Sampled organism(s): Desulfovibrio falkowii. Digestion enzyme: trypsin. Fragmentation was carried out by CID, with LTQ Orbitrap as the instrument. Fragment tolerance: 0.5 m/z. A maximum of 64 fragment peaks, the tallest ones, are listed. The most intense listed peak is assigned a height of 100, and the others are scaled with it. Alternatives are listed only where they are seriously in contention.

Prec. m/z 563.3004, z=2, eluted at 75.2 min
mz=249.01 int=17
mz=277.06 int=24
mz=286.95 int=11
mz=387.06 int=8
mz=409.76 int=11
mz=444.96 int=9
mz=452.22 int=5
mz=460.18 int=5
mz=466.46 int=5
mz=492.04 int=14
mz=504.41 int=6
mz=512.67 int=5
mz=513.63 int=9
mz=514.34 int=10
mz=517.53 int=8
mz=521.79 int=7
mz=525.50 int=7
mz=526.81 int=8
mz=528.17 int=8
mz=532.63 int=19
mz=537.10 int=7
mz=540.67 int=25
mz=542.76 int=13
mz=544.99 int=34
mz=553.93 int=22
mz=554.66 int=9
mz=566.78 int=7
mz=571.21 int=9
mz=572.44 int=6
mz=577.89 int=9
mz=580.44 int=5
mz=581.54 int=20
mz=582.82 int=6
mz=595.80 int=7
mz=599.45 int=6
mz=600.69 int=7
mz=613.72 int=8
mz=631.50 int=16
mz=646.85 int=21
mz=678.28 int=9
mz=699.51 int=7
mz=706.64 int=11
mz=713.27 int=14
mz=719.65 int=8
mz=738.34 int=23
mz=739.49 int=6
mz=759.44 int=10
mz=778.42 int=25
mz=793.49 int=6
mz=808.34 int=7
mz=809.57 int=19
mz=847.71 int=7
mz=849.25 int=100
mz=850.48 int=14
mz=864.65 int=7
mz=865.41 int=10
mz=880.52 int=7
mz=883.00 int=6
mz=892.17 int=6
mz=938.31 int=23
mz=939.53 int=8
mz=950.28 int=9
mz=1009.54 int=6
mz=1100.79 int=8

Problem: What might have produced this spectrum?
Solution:
1. YLAFAQVADK (99%)

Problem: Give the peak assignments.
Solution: y6 at 631.50; y7 at 778.42; y8 at 849.25; b2 at 277.06; b7 at 793.49; a2 at 249.01

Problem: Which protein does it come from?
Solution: Rubrerythrin family protein (Defa_16370, A0ABQ0E8M4), residues 22 to 31.

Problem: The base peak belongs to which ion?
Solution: That's y8 at m/z 849.25, in other words the last 8 residues (AFAQVADK), charge 1+.

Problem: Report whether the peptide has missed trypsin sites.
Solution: The peptide contains none.